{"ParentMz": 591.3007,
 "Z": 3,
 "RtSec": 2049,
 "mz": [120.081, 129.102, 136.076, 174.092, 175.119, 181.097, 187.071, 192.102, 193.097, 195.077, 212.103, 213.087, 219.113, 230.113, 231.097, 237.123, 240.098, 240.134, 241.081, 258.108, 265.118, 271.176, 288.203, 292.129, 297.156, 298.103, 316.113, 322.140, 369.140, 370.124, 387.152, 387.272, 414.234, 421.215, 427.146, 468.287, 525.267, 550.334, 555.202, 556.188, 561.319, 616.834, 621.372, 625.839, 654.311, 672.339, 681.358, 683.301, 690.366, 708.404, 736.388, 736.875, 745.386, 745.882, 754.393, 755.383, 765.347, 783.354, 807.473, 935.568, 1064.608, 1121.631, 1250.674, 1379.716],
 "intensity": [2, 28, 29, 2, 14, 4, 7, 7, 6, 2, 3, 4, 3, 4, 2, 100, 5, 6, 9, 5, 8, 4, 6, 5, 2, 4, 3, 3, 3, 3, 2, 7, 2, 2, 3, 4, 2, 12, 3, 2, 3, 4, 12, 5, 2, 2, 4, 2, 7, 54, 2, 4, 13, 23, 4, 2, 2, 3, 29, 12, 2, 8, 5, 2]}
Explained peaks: 175.119 -> y1 +R; 288.203 -> y2 +L; 387.272 -> y3 +V; 550.334 -> y4 +Y; 621.372 -> y5 +A; 708.404 -> y6 +S; 807.473 -> y7 +V; 935.568 -> y8 +K; 468.287 -> y8++; 1064.608 -> y9 +E; 1121.631 -> y10 +G; 561.319 -> y10++; 1250.674 -> y11 +E; 625.839 -> y11++; 1379.716 -> y12 +E; 690.366 -> y12++; 754.393 -> y13++ +Q; 265.118 -> b2 +TY; 271.176 -> y2-NH3; 616.834 -> y11-H2O++; 681.358 -> y12-H2O++; 745.386 -> y13-H2O++; 745.882 -> y13-NH3++; 237.123 -> a2; 187.071 -> internal EG; 230.113 -> internal QE-CO; 240.098 -> internal QE-H2O; 258.108 -> internal QE; 292.129 -> internal YQ; 298.103 -> internal EEG-H2O; 316.113 -> internal EEG; 322.140 -> internal SAY; 369.140 -> internal QEE-H2O; 387.152 -> internal QEE; 414.234 -> internal GEKV; 136.076 -> immonium Y
Best candidate: TYQEEGEKVSAYVLR - 99%
Modifications: none | Precursor mass error: +0.8 ppm | Backbone bonds with an ion: 13 of 14 | Precursor neutral mass: 1770.880 Da

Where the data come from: The sample: run type: standard. The fragments were produced by HCD. These are synthetic peptides, not a digest.